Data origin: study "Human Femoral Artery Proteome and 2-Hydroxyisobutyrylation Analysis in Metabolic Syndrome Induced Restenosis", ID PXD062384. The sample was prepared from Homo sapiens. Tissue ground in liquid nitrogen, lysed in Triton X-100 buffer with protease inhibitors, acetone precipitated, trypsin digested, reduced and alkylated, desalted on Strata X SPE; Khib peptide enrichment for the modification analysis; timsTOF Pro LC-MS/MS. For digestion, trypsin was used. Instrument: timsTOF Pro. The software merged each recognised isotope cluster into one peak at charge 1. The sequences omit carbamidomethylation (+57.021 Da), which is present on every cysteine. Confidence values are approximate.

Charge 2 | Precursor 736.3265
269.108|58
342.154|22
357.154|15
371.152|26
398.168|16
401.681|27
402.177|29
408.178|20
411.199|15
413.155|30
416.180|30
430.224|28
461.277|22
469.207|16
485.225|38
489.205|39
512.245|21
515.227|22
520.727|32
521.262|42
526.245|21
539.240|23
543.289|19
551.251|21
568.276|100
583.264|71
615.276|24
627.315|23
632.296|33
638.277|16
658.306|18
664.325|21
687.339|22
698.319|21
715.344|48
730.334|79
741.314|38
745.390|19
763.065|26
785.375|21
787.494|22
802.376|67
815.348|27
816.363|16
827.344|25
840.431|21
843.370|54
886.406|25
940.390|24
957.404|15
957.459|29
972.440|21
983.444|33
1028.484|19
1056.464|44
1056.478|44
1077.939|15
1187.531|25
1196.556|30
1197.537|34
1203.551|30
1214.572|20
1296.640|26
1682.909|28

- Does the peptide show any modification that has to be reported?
  None to report.

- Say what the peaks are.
  269.108 (y2); 398.168 (y3-H2O); 402.177 (b3); 416.180 (y3); 469.207 (internal-PAGEN); 489.205 (b4); 741.314 (y6-NH3); 815.348 (y7); 843.370 (b8); 886.406 (y8); 940.390 (b9-NH3); 957.404 (b9); 983.444 (y9); 1028.484 (a10); 1056.478 (b10); 1203.551 (b11)

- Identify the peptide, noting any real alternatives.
  1) TNWSPAGENVFSY: 0.99

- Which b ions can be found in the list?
  b3, b4, b8, b9, b10 and b11.

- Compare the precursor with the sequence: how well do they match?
  Expected m/z 736.3281; deviation -2.1 ppm.

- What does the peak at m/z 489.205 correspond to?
  Identity of m/z 489.205: b4 - the first 4 residues (TNWS), charge 1+.